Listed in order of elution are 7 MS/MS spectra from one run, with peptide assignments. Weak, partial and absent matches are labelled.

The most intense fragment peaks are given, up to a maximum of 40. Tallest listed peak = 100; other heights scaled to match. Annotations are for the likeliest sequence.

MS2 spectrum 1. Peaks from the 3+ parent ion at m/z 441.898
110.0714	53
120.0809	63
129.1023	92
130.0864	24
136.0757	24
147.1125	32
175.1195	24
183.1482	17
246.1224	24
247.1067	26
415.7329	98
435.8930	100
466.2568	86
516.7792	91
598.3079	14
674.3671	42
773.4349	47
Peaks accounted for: y1 at 175.12, y7 at 773.43, y8^2 at 415.73, y9^2 at 466.26, y10^2 at 516.78, y11^2 at 598.31, precursor-H2O^3 at 435.89, Y immonium at 136.08
Peptide: QYTTGANSVARR
Estimated confidence: 0.98
Molecular formula: C54H90N20O19 | Protein match: Isoleucine--tRNA ligase (ileS, Q88Q92) | Residues whose order the peaks leave open: A6-R11

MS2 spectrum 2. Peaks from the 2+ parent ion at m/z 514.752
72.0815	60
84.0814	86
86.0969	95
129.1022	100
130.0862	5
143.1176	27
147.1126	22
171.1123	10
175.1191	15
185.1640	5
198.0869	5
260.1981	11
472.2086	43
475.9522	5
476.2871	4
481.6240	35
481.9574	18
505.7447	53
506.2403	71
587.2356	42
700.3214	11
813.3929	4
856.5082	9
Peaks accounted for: y1 at 175.12, y3 at 472.21, y4 at 587.24, y5 at 700.32, b2-H2O at 198.09, precursor-H2O^2 at 505.74, precursor-NH3^2 at 506.24, L/I immonium at 86.10
Peptide: QSLIDHC(cam)R
Estimated confidence: 0.95
Molecular formula: C41H69N15O14S | Protein match: Microcin C transporter-periplasmic binding protein (yejA, Q88FF0) | Residues whose order the peaks leave open: Q1-L3, H6-C7

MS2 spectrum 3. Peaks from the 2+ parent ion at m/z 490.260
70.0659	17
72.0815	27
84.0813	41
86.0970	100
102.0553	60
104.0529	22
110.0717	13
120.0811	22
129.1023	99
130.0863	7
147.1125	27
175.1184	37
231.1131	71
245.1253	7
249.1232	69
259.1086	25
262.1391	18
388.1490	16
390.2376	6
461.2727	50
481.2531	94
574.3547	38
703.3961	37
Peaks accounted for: y1 at 147.11, y2 at 262.14, y3 at 390.24, y4 at 461.27, y5 at 574.35, y6 at 703.40, y1-H2O at 129.10, y1-NH3 at 130.09, b2-H2O at 259.11, b3-H2O at 388.15, a1 at 102.06, a2 at 249.12, precursor-H2O^2 at 481.25, K-NH3 immonium at 84.08, L/I immonium at 86.10, F immonium at 120.08
Peptide: EFELAKDK
Estimated confidence: 0.99
Molecular formula: C44H70N10O15 | Protein match: ATP-dependent zinc metalloprotease FtsH (ftsH, Q88DV1) | Residues whose order the peaks leave open: E1-F2

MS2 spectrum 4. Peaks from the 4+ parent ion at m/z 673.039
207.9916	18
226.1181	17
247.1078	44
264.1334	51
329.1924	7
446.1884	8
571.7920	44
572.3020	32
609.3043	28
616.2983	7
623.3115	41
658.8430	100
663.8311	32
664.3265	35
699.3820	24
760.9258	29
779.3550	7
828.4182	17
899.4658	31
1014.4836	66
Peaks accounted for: no assignments
Peptide: none found

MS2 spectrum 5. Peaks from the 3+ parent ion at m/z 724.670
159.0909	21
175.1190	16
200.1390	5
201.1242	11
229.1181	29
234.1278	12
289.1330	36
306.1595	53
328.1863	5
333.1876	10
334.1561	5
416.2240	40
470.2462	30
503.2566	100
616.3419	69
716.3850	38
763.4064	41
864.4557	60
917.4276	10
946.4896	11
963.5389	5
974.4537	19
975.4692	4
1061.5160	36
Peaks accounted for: y1 at 175.12, y3 at 333.19, y4 at 470.25, y6 at 716.39, y8 at 946.49, y9 at 1061.52, b2 at 334.16, a2 at 306.16, W immonium at 159.09
Peptide: WFYDTNANVDMVFVHSAR
Estimated confidence: 0.90
Molecular formula: C99H138N26O28S | Protein match: Glycine-betaine dioxygenase subunit (gbcB, Q88R18) | Residues whose order the peaks leave open: W1-F2, Y3-V9, M11-V12, F13-V14, S16-A17

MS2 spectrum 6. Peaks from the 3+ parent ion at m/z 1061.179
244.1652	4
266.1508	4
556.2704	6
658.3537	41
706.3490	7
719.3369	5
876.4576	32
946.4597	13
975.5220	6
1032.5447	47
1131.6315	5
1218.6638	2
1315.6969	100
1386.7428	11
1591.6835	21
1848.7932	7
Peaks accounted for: y4^2 at 266.15, b7 at 706.35, b10^2 at 556.27, b16-H2O^2 at 876.46
Peptide: GFTTGELYKNGFAINRGSYSSPDTSNIER
Estimated confidence: 0.45

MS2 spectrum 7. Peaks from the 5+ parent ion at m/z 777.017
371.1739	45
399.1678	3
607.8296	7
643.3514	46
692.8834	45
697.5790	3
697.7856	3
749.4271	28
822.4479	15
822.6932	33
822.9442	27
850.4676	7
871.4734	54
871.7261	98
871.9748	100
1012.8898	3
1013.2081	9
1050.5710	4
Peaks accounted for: y10^2 at 607.83, y11^2 at 643.35, y12^2 at 692.88, y13^2 at 749.43, y15^2 at 850.47, y26^3 at 1012.89, y27^3 at 1050.57, b4 at 399.17, a4 at 371.17
Peptide: (pyro)-QMGVPVHINIEEIRKPELDAMLVAQSVAQQLERR
Estimated confidence: 0.60

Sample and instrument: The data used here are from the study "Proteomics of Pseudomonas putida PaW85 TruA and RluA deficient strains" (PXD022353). Origin (species): Pseudomonas putida KT2440. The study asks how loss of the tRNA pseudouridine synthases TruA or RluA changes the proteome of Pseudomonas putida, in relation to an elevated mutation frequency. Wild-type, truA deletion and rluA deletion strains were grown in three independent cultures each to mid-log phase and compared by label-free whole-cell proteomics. Recorded for this sample: strain: PaW85 (KT2440 isogenic); material: whole cells; genotype: truA deletion; medium: M9 glucose + casamino acids; time: mid-log phase. The digest was prepared with trypsin. Run on LTQ Orbitrap XL.